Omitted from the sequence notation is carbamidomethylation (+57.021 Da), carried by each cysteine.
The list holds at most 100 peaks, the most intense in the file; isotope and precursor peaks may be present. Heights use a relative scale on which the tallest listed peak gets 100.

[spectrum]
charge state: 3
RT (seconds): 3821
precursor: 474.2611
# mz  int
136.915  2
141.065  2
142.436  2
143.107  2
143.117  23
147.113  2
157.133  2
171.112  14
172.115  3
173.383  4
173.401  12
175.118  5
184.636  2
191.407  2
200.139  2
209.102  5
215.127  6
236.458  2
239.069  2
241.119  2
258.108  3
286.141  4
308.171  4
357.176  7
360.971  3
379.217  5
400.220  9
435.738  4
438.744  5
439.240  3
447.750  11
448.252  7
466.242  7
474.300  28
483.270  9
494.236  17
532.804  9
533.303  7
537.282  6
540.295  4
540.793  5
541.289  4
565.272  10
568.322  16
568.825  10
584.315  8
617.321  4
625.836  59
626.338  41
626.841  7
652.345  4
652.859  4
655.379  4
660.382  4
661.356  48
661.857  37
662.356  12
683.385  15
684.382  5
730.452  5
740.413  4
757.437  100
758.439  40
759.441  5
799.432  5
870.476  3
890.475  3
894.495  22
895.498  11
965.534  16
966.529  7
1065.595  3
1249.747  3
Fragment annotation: no assignments
Best hit: not identified

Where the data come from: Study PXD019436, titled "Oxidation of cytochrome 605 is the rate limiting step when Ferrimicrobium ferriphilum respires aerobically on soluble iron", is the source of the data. The specimen is from Ferrimicrobium acidiphilum DSM 19497. The sample: run type: fraction series; strain: DSM 19497; material: cells; fraction: basic reverse phase fraction 01. The peptides come from proteins digested with trypsin. Precursors were fragmented using HCD; instrument: Orbitrap Fusion.